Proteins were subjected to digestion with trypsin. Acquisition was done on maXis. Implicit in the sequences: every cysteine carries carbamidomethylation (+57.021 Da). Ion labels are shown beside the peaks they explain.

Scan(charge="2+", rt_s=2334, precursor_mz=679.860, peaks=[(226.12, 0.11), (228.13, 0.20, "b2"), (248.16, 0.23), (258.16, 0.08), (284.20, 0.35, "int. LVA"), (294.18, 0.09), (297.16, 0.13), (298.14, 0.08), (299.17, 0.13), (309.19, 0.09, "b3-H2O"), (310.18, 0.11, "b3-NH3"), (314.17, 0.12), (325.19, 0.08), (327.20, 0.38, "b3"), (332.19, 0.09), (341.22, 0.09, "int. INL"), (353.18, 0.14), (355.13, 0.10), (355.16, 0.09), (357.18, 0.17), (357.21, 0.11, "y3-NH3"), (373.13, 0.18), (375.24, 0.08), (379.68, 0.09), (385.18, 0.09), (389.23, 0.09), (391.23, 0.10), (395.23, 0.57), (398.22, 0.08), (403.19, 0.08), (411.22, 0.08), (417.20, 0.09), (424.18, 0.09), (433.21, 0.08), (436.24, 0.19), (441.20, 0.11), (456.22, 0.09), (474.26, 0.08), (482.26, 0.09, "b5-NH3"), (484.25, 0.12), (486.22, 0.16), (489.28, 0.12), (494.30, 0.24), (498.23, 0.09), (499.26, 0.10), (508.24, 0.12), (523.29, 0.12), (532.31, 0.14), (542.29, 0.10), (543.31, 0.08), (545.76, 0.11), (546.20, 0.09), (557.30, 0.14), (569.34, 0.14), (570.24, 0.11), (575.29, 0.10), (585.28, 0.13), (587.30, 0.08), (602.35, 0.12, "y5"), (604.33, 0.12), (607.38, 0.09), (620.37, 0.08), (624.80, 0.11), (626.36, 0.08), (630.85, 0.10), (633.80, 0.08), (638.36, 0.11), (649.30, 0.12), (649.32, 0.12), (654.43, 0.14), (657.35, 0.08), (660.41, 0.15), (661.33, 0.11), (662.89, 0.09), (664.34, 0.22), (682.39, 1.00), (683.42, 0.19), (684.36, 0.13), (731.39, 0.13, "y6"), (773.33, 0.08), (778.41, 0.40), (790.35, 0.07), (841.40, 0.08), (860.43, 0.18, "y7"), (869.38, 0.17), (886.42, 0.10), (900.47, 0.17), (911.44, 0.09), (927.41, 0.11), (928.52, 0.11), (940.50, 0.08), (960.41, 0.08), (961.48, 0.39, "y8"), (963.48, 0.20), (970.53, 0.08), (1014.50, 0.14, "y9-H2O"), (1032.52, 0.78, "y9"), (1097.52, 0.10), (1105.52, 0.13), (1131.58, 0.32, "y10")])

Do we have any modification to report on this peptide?
No.

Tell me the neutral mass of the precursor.
The calculation (m/z − 1.00728) × 2 returns 1357.705 Da.

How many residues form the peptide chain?
12 residues long.

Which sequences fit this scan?
NLVATEEDINLK (prob. 99%)